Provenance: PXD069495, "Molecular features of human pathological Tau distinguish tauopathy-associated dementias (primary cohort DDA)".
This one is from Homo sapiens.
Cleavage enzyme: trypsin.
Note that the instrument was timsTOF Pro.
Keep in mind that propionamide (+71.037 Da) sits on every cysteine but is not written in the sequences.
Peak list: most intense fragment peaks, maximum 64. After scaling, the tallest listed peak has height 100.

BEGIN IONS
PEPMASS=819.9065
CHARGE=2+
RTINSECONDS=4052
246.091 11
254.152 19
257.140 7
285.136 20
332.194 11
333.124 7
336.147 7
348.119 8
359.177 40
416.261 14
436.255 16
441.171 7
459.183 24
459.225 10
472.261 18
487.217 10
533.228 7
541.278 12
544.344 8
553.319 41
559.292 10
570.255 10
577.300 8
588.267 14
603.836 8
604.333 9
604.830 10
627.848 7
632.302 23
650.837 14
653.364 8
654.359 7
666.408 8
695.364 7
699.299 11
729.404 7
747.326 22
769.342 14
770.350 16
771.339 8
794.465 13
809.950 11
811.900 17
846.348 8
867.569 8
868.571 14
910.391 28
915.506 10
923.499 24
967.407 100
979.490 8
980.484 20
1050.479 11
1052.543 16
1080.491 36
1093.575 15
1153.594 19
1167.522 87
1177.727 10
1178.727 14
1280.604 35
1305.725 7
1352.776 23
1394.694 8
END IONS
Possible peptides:
#1 ACLISLGYDVENDR, 0.90
Modifications: only the fixed ones
Theoretical neutral mass: 1637.7719 Da
Error: +16.2 ppm
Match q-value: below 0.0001
Protein match: Alpha-actinin-4 (ACTN4, O43707)
Position in protein: 792-805
Species: Homo sapiens
Measured neutral mass: 1637.798 Da
Residues whose order the peaks leave open: A1-C2, E11-R14
Peaks accounted for: 533.23 (y_4); 632.30 (y_5); 747.33 (y_6); 910.39 (y_7); 967.41 (y_8); 1080.49 (y_9); 1167.52 (y_10); 1280.60 (y_11); 246.09 (b_2); 359.18 (b_3); 472.26 (b_4); 559.29 (b_5); 729.40 (b_7); 541.28 (b_5-H2O); 654.36 (b_6-H2O)